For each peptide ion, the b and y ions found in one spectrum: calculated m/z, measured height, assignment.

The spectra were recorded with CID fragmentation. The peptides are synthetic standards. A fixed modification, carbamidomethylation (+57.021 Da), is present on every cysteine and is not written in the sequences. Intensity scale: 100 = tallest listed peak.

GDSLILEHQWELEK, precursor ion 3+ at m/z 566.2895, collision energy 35
173.0557 1 b2
195.1234 1 y3++
260.0877 2 b3
276.1554 1 y2
352.6843 1 y5++
373.1718 3 b4
389.2395 1 y3
416.7136 1 y6++
433.2243 1 b8++
485.2431 4 y7++
486.2558 6 b5
497.2536 2 b9++
518.2820 2 y4
549.7643 15 y8++
590.2933 1 b10++
599.3399 3 b6
606.3064 56 y9++
654.8146 1 b11++
662.8484 100 y10++
704.3614 1 y5
711.3566 1 b12++
719.3904 13 y11++
728.3825 1 b7
762.9065 33 y12++
775.8779 2 b13++
820.4199 1 y13++
832.4199 1 y6
865.4414 1 b8
969.4789 1 y7
993.5000 1 b9
1098.5215 1 y8
1179.5793 1 b10
1211.6055 1 y9
1437.7737 1 y11

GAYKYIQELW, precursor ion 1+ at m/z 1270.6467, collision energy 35
420.2242 3 b4
447.2238 1 y3
575.2824 1 y4
583.2875 12 b5
688.3665 1 y5
696.3715 30 b6
824.4301 11 b7
851.4298 1 y6
953.4727 25 b8
979.5247 6 y7
1066.5568 100 b9
1142.5880 5 y8
1213.6252 1 y9

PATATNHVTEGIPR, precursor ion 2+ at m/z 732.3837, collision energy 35
270.1448 6 b3
272.1717 39 y2
341.1819 5 b4
347.1694 1 b7++
385.2558 5 y3
386.2216 1 y7++
442.2296 57 b5
442.2773 57 y4
447.2274 1 b9++
454.7511 3 y8++
511.7487 4 b10++
511.7725 4 y9++
540.2595 1 b11++
556.2725 8 b6
562.2964 8 y10++
571.3198 17 y5
597.8149 24 y11++
645.3279 1 b13++
648.3387 100 y12++
672.3675 79 y6
683.8573 22 y13++
693.3315 28 b7
771.4359 51 y7
792.3999 34 b8
893.4476 10 b9
908.4948 58 y8
1022.4902 81 b10
1022.5378 81 y9
1079.5116 9 b11
1123.5854 46 y10
1192.5957 57 b12
1194.6226 17 y11
1289.6484 3 b13
1295.6703 8 y12
1366.7074 1 y13

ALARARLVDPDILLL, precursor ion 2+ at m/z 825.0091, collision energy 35
245.1860 1 y2
358.2700 1 y3
412.2667 3 b4
426.2823 1 b8++
471.3541 1 y4
483.7958 62 b9++
532.3222 1 b10++
586.3810 1 y5
589.8356 37 b11++
619.3793 1 y11++
639.4049 1 b6
646.3777 3 b12++
683.4338 49 y6
697.4299 1 y12++
702.9197 9 b13++
732.9485 1 y13++
759.4617 25 b14++
789.4905 3 y14++
798.4608 2 y7
851.5574 2 b8
897.5292 1 y8
966.5844 100 b9
1166.7144 1 y10
1178.6641 1 b11
1237.7515 1 y11
1291.7480 1 b12
1404.8322 1 b13

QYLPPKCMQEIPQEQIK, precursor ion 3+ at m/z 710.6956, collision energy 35
259.1526 1 y4++
260.1969 3 y2
292.1292 6 b2
323.1819 2 y5++
364.2105 1 b6++
371.7083 20 y6++
388.2554 15 y3
405.2133 22 b3
428.2504 5 y7++
444.2258 1 b7++
492.7717 10 y8++
502.2660 3 b4
517.2980 4 y4
573.7754 4 b9++
599.3188 4 b5
622.3212 5 y10++
638.2966 27 b10++
645.3566 5 y5
702.3365 84 y11++
727.4138 3 b6
742.4094 100 y6
743.3651 42 b12++
766.3840 2 y12++
807.3943 5 b13++
814.9104 5 y13++
855.4935 11 y7
863.4368 75 y14++
871.9156 9 b14++
887.4444 3 b7
919.9788 25 y15++
935.9449 4 b15++
984.5360 24 y8
992.4870 7 b16++
1001.5104 3 y16++
1018.4849 3 b8
1112.5946 1 y9
1146.5435 4 b9
1275.5861 6 b10
1388.6702 5 b11
1403.6658 1 y11

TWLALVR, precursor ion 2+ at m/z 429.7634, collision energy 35
175.1190 3 y1
274.1874 6 y2
286.2000 1 y5++
288.1343 63 b2
379.2396 3 y6++
387.2714 10 y3
401.2183 34 b3
458.3085 28 y4
472.2554 4 b4
571.3926 100 y5
585.3395 5 b5
684.4079 2 b6
757.4719 1 y6

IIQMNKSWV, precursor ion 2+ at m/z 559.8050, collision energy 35
227.1754 12 b2
260.1499 1 y4++
304.1656 9 y2
317.1714 3 y5++
355.2340 15 b3
391.1976 3 y3
408.2258 1 b7++
446.7209 34 y7++
486.2745 5 b4
501.2655 100 b8++
503.2629 10 y8++
519.2925 3 y4
600.3174 3 b5
633.3355 10 y5
728.4124 7 b6
764.3760 22 y6
815.4444 21 b7
892.4346 42 y7
1001.5237 19 b8

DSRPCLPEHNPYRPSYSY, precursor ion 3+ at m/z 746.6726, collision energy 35
228.6137 1 b4++
269.1132 2 y2
308.6290 1 b5++
359.1674 3 b3
365.1711 1 b6++
386.6848 1 y6++
413.6974 1 b7++
432.1765 1 y3
456.2201 1 b4
468.2165 1 y7++
478.2187 5 b8++
516.7429 4 y8++
519.2086 1 y4
546.7482 78 b9++
573.7643 2 y9++
603.7697 49 b10++
616.2508 12 b5
616.2613 12 y5
642.2938 9 y10++
652.2960 3 b11++
729.3348 21 b6
733.8277 2 b12++
755.3415 7 y12++
772.3624 4 y6
811.8782 24 b13++
811.8835 24 y13++
826.3876 1 b7
860.4047 1 b14++
891.8989 1 y14++
903.9207 2 b15++
935.4258 4 y7
940.4252 10 y15++
955.4302 31 b8
985.4523 15 b16++
1018.4758 1 y16++
1032.4785 100 y8
1092.4891 5 b9
1146.5215 23 y9
1206.5320 2 b10
1283.5803 1 y10
1303.5848 1 b11
1412.6229 1 y11
1466.6481 1 b12
1509.6757 1 y12
1622.7493 1 b13
1622.7598 1 y13

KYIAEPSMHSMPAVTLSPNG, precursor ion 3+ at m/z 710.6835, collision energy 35
203.1284 1 b3++
287.1350 12 y3
292.1656 1 b2
303.1683 1 b5++
374.1670 7 y4
395.2107 1 b7++
405.2496 1 b3
476.2867 1 b4
487.2511 2 y5
529.2604 2 b9++
572.7764 4 b10++
588.2988 7 y6
605.3293 2 b5
605.7979 2 y12++
638.2966 6 b11++
671.3181 3 y13++
687.3672 5 y7
702.3821 9 b6
722.3416 2 b13++
758.4043 1 y8
763.3605 1 y15++
771.8758 24 b14++
789.4141 1 b7
822.3997 6 b15++
827.8818 2 y16++
855.4570 2 y9
863.4004 2 y17++
878.9417 35 b16++
920.4546 2 b8
922.4577 100 b17++
970.9841 3 b18++
986.4976 1 y10
1001.4741 5 y19++
1028.0055 1 b19++
1057.5135 1 b9
1073.5295 1 y11
1144.5455 1 b10
1210.5885 1 y12
1275.5861 1 b11
1341.6290 1 y13
1372.6388 1 b12
1443.6759 1 b13

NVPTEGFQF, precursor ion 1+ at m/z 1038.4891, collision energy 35
294.1448 1 y2
311.1714 1 b3
412.2191 1 b4
441.2133 1 y3
498.2347 1 y4
541.2617 1 b5
598.2831 1 b6
627.2773 2 y5
728.3250 2 y6
745.3515 9 b7
825.3777 100 y7
873.4101 12 b8
924.4462 2 y8

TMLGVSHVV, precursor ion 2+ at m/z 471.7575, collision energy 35
217.1547 2 y2
221.1264 1 y4++
233.0954 48 b2
299.1714 1 y6++
346.1795 20 b3
354.2136 5 y3
355.7134 15 y7++
363.6838 2 b7++
403.2010 5 b4
413.2180 97 b8++
421.2336 5 y8++
441.2456 25 y4
502.2694 12 b5
540.3140 7 y5
589.3014 1 b6
597.3355 48 y6
710.4196 100 y7
726.3604 5 b7
825.4287 24 b8
841.4600 1 y8